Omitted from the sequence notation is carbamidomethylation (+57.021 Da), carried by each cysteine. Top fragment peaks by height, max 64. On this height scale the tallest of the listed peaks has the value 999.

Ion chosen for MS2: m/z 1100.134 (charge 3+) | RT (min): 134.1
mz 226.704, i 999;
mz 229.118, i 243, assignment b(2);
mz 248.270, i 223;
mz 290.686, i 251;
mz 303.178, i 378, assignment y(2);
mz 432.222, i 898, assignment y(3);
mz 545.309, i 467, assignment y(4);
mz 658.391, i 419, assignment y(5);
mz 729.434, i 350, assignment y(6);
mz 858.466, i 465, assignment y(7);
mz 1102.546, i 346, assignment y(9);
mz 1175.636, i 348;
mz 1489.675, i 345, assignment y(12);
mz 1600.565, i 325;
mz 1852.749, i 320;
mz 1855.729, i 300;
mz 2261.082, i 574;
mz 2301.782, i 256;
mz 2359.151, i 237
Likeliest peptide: VEQESSSDDNLEDFDVEEEDEEALIEQR
Confidence: highly likely
PTMs: none
Elemental formula: C134H204N34O63
Monoisotopic mass: 3297.3804 Da
Share of listed intensity explained: 50%
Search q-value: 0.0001
Source protein: Serine/threonine-protein kinase PRP4 homolog (PRP4K, Q13523)
Location: 514-541
Species: Homo sapiens
Neutral mass: 3297.380 Da
Order taken from the database: V1-E2, Q3-V16, D20-E21, Q27-R28

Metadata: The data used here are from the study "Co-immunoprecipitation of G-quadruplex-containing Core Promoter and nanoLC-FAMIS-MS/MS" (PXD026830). The biological source of the sample is Homo sapiens. Sample conditions: strain: HEK293T; material: nuclear extract; extract: pull-down with biotinylated G4-containing core promoter DNA; treatment: vehicle (DMSO). Digestion protease: trypsin. Spectra from Orbitrap Exploris 480, fragmentation method HCD.